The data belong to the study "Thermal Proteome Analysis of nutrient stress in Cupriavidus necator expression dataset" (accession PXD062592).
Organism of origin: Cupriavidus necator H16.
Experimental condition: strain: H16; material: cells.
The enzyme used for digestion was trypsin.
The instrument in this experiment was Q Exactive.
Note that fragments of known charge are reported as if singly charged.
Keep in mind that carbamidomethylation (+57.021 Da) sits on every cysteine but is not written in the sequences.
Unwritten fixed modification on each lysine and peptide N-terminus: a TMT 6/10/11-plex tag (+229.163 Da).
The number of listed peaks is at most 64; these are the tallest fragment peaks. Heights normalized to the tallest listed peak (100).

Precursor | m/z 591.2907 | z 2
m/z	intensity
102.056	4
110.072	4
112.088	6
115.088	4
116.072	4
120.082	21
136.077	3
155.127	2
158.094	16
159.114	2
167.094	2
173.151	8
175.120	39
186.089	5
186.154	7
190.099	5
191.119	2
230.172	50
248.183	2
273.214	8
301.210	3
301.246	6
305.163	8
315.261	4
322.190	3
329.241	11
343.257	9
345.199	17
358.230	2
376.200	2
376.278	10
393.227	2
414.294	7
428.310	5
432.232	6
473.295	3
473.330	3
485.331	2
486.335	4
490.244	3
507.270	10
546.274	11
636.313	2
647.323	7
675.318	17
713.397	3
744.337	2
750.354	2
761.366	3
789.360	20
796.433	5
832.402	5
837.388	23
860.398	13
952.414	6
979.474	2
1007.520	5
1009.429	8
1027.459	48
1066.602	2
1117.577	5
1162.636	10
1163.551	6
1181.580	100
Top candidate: DSNENAFR - very strong, 99%
Mods: only the fixed ones | Monoisotopic mass: 1180.5676 Da | Error: -0.6 ppm | Intensity explained: 63% | Bond coverage: 7 of 7 | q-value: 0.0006 | Organism: Cupriavidus necator | Measured neutral mass: 1180.567 Da | Cleavage: one end was not made by the enzyme
Matched peaks: immonium E at 102.056, immonium R-NH3 at 112.088, immonium F at 120.082, y1-NH3 at 158.094, y1 at 175.120, tag ion at 230.172, y2-NH3 at 305.163, y2 at 322.190, b1 at 345.199, y3-NH3 at 376.200, y3 at 393.227, b2 at 432.232, y4-NH3 at 490.244, y4 at 507.270, b3 at 546.274, y5 at 636.313, a4 at 647.323, b4 at 675.318, y6 at 750.354, a5 at 761.366, b5 at 789.360, a6 at 832.402, y7 at 837.388, b6 at 860.398, p at 1181.580